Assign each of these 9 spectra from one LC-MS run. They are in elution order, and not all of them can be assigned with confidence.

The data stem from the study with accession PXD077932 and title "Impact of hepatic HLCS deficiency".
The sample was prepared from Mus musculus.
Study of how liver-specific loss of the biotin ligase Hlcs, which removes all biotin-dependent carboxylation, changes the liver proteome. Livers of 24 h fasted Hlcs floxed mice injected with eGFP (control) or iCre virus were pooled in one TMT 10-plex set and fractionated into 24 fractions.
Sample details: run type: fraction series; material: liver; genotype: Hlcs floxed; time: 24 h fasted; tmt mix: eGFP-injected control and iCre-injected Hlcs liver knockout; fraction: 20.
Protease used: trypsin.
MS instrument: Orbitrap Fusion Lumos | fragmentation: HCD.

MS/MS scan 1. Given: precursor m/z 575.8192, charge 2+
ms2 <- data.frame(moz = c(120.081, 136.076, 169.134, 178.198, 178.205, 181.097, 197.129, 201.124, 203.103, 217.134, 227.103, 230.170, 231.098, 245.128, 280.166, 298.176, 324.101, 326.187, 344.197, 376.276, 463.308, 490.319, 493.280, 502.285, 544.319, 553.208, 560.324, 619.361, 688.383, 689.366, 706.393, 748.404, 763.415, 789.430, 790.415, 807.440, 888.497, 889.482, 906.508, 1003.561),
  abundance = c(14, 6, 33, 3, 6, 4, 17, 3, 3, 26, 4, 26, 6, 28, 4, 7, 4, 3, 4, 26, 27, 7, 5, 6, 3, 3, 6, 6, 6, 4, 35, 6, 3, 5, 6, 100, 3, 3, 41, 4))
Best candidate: FPVTENSK[TMT6plex] [firm, 99%]
Chemical formula: C49[13C]4H84N11[15N]O16 | Calculated monoisotopic mass: 1149.6233 Da | Precursor mass error: +0.5 ppm | Matched intensity: 89% | Backbone bonds with an ion: 6 of 7 | Protein match: Nicotinamide phosphoribosyltransferase (Nampt, Q99KQ4) | Organism: Mus musculus
Matched peaks:
120.08 imm F
169.13 PV-28 internal
197.13 PV internal
201.12 VT internal
203.10 TE-28 internal
217.13 a2
230.17 tag ion
231.10 TE internal
245.13 b2
280.17 PVT-18 internal
298.18 PVT internal
326.19 b3-18
344.20 b3
376.28 y1
463.31 y2
493.28 y7-18^2+
502.29 y7^2+
560.32 y3-17
688.38 y4-18
689.37 y4-17
706.39 y4
789.43 y5-18
790.42 y5-17
807.44 y5
888.50 y6-18
889.48 y6-17
906.51 y6
1003.56 y7

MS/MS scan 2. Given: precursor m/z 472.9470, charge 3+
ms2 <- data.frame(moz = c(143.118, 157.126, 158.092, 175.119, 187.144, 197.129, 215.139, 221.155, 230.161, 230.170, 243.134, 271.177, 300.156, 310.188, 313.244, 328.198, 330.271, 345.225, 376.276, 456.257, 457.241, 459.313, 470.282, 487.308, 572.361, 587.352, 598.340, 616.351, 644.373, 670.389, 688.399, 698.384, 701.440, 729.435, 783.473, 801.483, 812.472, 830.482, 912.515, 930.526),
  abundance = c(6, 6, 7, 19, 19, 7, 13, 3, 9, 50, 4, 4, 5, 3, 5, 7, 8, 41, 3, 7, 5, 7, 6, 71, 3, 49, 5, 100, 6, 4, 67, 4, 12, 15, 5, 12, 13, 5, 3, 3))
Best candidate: K[TMT6plex]EELTLEGIR [good, 90%] or [TMT6plex]-KEELTLEGIR [speculative, 5%]
Chemical formula: C59[13C]4H110N15[15N]O20 | Calculated monoisotopic mass: 1415.8187 Da | Precursor mass error: +0.3 ppm | Matched intensity: 92% | Backbone bonds with an ion: 6 of 9 | Protein match: Eukaryotic initiation factor 4A-I (Eif4a1, P60843) | Organism: Mus musculus
Matched peaks (first sequence):
158.09 y1-17
175.12 y1
187.14 LT-28 internal
197.13 LT-18 internal
215.14 LT internal
230.17 tag ion
243.13 EL internal
271.18 y2-17
300.16 LEG internal
328.20 y3-17
330.27 a1
345.23 y3
456.26 y4-18
457.24 y4-17
459.31 a2
470.28 b2-17
487.31 b2
587.35 y5
598.34 b3-18
616.35 b3
670.39 y6-18
688.40 y6
701.44 a4
729.44 b4
783.47 y7-18
801.48 y7
812.47 b5-18
830.48 b5
912.52 y8-18
930.53 y8

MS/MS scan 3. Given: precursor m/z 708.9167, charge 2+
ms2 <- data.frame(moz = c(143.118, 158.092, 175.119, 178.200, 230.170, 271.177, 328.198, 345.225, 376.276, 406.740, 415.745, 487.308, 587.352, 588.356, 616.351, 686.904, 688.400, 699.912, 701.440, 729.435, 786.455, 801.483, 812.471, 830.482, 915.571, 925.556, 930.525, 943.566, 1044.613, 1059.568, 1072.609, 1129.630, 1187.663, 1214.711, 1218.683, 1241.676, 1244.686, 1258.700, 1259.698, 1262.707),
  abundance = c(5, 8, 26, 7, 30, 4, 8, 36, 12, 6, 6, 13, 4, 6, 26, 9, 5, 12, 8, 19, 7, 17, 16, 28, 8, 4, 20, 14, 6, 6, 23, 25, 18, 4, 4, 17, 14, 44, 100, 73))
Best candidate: K[TMT6plex]EELTLEGIR [tentative, 50%] or [TMT6plex]-KEELTLEGIR [tentative, 45%]
Protein match: Eukaryotic initiation factor 4A-I (Eif4a1, P60843) | Organism: Mus musculus
Matched peaks (first sequence):
158.09 y1-17
175.12 y1
230.17 tag ion
271.18 y2-17
328.20 y3-17
345.23 y3
406.74 b5-18^2+
415.75 b5^2+
487.31 b2
587.35 y5
588.36 a3
616.35 b3
688.40 y6
699.91 precursor-18^2+
701.44 a4
729.44 b4
801.48 y7
812.47 b5-18
830.48 b5
915.57 a6
925.56 b6-18
930.53 y8
943.57 b6
1044.61 a7
1059.57 y9
1072.61 b7
1129.63 b8

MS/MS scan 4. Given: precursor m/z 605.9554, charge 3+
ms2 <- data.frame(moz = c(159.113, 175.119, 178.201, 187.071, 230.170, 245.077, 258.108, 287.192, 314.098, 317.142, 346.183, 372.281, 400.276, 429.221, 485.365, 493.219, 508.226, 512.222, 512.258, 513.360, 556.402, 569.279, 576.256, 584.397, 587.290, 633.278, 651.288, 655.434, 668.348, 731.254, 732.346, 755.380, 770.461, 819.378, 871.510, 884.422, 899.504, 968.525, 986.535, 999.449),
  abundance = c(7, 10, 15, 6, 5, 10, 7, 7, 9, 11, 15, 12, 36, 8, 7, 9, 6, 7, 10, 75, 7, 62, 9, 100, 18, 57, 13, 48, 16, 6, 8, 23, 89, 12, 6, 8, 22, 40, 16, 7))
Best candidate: [TMT6plex]-GILAADESVGT[Phospho]M[Oxidation]GNR [firm, 99%]
Chemical formula: C68[13C]4H124N20[15N]O29PS | Calculated monoisotopic mass: 1814.8437 Da | Precursor mass error: +0.4 ppm | Matched intensity: 76% | Backbone bonds with an ion: 12 of 14 | Protein match: Fructose-bisphosphate aldolase B (Aldob, Q91Y97) | Organism: Mus musculus
Matched peaks:
175.12 y1
187.07 AD internal
230.17 tag ion
245.08 DE internal
258.11 AAD internal
287.19 b1
317.14 y6-98^2+
346.18 y3
372.28 a2
400.28 b2
429.22 y4-64
485.37 a3
493.22 y4
513.36 b3
556.40 a4
576.26 y5-98
584.40 b4
633.28 y6-98
655.43 b5
731.25 y6
732.35 y7-98
770.46 b6
819.38 y8-98
871.51 a7
899.50 b7
968.53 b8-18
986.54 b8

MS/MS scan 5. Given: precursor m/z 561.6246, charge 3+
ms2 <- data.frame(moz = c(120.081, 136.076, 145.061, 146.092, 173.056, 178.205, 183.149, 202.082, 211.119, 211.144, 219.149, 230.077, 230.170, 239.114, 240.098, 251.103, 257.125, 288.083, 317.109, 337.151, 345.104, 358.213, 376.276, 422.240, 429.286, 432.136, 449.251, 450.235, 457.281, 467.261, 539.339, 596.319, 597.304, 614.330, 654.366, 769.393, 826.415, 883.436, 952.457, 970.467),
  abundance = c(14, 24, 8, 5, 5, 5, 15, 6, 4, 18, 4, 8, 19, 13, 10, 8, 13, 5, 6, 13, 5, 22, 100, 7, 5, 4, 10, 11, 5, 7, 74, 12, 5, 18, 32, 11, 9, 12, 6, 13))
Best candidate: QQPLFVSGGDDYK[TMT6plex] [firm, 99%]
Chemical formula: C73[13C]4H116N17[15N]O24 | Calculated monoisotopic mass: 1681.8514 Da | Precursor mass error: +0.3 ppm | Matched intensity: 92% | Backbone bonds with an ion: 10 of 12 | Protein match: Coatomer subunit alpha (Copa, Q8CIE6) | Organism: Mus musculus
Matched peaks:
120.08 imm F
136.08 imm Y
145.06 SG internal
173.06 GD internal
183.15 PL-28 internal
202.08 SGG internal
211.14 PL internal
230.08 GGD internal
230.17 tag ion
239.11 b2-18
240.10 b2-17
257.13 b2
288.08 GDD internal
317.11 SGGD internal
337.15 b3-17
345.10 GGDD internal
358.21 PLF internal
376.28 y1
449.25 b4-18
450.24 b4-17
457.28 PLFV internal
467.26 b4
539.34 y2
596.32 b5-18
597.30 b5-17
614.33 b5
654.37 y3
769.39 y4
826.42 y5
883.44 y6
952.46 y7-18
970.47 y7

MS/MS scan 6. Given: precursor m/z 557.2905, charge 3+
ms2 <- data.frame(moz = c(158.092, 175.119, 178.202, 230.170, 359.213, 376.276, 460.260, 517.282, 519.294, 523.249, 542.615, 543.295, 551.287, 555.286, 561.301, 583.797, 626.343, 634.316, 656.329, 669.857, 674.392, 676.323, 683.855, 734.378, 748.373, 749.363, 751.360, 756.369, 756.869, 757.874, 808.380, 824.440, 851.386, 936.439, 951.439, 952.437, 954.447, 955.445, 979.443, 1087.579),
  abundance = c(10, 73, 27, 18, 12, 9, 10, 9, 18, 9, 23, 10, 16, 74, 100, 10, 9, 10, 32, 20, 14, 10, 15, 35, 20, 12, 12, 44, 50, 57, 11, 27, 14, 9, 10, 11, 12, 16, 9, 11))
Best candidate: unidentified

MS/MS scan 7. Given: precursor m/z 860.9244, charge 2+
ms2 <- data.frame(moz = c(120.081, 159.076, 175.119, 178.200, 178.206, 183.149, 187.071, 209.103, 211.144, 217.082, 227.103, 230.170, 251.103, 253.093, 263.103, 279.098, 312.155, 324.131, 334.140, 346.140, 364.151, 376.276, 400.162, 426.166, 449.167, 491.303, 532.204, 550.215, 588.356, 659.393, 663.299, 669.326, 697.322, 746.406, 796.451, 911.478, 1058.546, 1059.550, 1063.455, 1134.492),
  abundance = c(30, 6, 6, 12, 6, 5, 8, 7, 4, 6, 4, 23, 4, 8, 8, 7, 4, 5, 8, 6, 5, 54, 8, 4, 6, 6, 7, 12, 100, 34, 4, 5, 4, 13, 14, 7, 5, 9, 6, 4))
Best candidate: DAFDTLFDHAPDK[TMT6plex] [firm, 99%]
Chemical formula: C75[13C]4H114N17[15N]O25 | Calculated monoisotopic mass: 1719.8307 Da | Precursor mass error: +2.1 ppm | Matched intensity: 80% | Backbone bonds with an ion: 11 of 12
Matched peaks:
120.08 imm F
159.08 a2
187.07 b2
209.10 HA internal
217.08 DT internal
230.17 tag ion
253.09 DH internal
263.10 FD internal
324.13 DHA internal
334.14 b3
346.14 FDT-18 internal
364.15 FDT internal
376.28 y1
400.16 FDH internal
449.17 b4
491.30 y2
532.20 b5-18
550.22 b5
588.36 y3
659.39 y4
663.30 b6
796.45 y5
911.48 y6
1058.55 y7

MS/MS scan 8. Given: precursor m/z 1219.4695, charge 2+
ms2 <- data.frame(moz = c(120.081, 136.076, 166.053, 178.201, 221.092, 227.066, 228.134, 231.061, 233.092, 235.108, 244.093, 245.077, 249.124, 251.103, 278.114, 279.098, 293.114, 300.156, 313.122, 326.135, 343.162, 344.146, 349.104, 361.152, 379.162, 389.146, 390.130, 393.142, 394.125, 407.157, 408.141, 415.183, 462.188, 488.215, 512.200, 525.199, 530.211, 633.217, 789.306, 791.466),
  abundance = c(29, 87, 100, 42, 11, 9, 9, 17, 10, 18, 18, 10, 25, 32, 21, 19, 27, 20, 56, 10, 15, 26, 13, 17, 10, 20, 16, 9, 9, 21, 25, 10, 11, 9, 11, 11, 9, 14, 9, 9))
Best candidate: DDLADYGGYEGGYVQDYEDFM[Oxidation] [good, 90%]
Chemical formula: C107H140N22O42S | Calculated monoisotopic mass: 2436.9216 Da | Precursor mass error: +1.2 ppm | Matched intensity: 77% | Backbone bonds with an ion: 6 of 20
Matched peaks:
120.08 imm F
136.08 imm Y
166.05 y1
221.09 YG internal
227.07 ED-18 internal
228.13 VQ internal
231.06 b2
244.09 QD internal
245.08 ED internal
249.12 y2-64
251.10 DY-28 internal
278.11 YGG internal
279.10 DY internal
293.11 YE internal
300.16 DLA internal
313.12 y2
326.14 b3-18
343.16 VQD internal
344.15 b3
390.13 DYE-18 internal
393.14 DYGG internal
407.16 QDY internal
408.14 DYE internal
415.18 b4
512.20 b5-18
530.21 b5
789.31 b8-18

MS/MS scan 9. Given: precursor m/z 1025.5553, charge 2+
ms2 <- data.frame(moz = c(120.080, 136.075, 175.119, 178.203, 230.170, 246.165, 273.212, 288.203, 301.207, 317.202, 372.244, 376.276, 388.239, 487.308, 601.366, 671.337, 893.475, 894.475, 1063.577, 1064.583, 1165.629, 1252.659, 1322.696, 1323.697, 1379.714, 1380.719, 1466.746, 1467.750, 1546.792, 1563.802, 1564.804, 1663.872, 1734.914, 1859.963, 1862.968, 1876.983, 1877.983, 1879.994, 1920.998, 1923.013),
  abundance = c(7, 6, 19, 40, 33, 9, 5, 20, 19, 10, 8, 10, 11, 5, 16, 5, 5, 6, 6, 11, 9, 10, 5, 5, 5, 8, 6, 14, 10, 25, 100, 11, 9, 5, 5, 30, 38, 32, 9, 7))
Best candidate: no confident match